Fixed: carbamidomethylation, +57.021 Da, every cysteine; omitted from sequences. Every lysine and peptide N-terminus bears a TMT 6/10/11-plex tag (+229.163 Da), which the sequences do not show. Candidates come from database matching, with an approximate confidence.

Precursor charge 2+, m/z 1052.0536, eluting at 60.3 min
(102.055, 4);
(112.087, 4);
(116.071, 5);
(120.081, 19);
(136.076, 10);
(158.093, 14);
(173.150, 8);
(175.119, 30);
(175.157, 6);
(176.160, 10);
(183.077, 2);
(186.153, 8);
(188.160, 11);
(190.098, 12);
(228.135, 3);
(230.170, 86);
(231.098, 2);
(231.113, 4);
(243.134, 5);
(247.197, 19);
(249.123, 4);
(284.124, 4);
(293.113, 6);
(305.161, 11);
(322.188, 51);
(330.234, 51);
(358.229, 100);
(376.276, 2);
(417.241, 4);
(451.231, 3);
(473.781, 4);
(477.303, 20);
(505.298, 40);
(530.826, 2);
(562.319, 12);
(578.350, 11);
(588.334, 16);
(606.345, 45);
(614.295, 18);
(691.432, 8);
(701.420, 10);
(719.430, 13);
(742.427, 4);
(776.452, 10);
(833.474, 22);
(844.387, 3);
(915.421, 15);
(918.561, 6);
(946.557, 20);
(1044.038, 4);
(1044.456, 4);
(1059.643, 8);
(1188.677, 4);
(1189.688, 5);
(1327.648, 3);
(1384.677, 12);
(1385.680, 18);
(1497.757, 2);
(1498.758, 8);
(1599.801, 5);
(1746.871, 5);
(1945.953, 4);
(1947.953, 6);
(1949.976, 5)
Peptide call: QFTIGGLLEATEYEFR
Posterior probability: 99%
Elemental formula: C94[13C]4H148N21[15N]O29; Intensity explained: 83%; Cleavages seen: 14 of 15; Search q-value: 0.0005; Protein match: Titin (Ttn, A2ASS6); Location: 32278-32293; Observed mass: 2102.093 Da
Fragment annotation:
imm. E	102.055
imm. R-17	112.087
imm. F	120.081
imm. Y	136.076
y1-17	158.093
y1	175.119
int. IGG	228.135
tag ion	230.170
int. TE	231.098
int. FT-18	231.113
int. LE	243.134
int. FT	249.123
int. EY	293.113
y2-17	305.161
y2	322.188
a1	330.234
b1	358.229
y3	451.231
a2	477.303
b2	505.298
a3	578.350
b3-18	588.334
b3	606.345
y4	614.295
a4	691.432
b4-18	701.420
b4	719.430
b5	776.452
b6	833.474
y6	844.387
y7	915.421
a7	918.561
b7	946.557
y8	1044.456
b8	1059.643
b9	1188.677
b9+i	1189.688
y11	1327.648
y12	1384.677
y12+i	1385.680
y13	1497.757

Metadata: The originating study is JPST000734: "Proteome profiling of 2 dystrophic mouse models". Sample species: Mus musculus. Recorded for this sample: strain: C57BL/6 background; material: tibialis anterior muscle; health: mixed: healthy and Duchenne muscular dystrophy models; time: 80 weeks of age; multiplexed genotypes: wild type, mdx, mdx52 (3 mice each); fraction: IEF fraction 48. Digestion was done with trypsin. Data were collected with HCD fragmentation on Q Exactive.